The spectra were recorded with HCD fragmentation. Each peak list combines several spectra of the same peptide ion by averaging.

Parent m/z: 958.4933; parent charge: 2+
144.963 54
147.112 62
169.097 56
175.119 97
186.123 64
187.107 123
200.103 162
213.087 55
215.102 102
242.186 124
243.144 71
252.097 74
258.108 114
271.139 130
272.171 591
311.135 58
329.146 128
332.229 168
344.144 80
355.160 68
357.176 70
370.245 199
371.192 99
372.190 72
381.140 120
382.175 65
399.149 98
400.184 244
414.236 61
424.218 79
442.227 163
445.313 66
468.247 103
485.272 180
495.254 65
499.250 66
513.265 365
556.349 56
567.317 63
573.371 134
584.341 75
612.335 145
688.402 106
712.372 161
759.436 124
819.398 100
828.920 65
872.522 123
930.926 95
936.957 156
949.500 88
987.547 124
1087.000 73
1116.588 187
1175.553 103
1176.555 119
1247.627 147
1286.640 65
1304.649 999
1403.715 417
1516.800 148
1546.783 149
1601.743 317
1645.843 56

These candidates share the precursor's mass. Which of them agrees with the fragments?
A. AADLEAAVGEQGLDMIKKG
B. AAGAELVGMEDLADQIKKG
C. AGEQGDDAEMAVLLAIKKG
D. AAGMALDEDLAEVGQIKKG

B
b and y ions that find a matching peak: 4 for A, 18 for B, 3 for C and 5 for D.

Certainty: near certain
Interpreted peaks:
- y12, 1304.649
- y13, 1403.715
- b6, 513.265
- b5, 400.184
- int. QIK, 370.245
- y10, 1116.588
- y9-H2O^2, 485.272
- y3, 332.229
- b3, 200.103
- y14, 1516.800
- y11, 1247.627
- b7, 612.335
- y5, 573.371
- b4, 271.139
- int. AGAE, 329.146
- y9, 987.547
- int. IK, 242.186
- y7, 759.436
- y2-NH3, 187.107
- y8, 872.522
- int. GAE, 258.108
- y6, 688.402
- int. GAEL, 371.192
- a7, 584.341
- a5, 372.190
- a4, 243.144
- int. DQI, 357.176
- y4, 445.313
- b5-H2O, 382.175
- b6-H2O, 495.254
- y12-H2O, 1286.640
- y2-H2O, 186.123
- y15, 1645.843
- y5-NH3, 556.349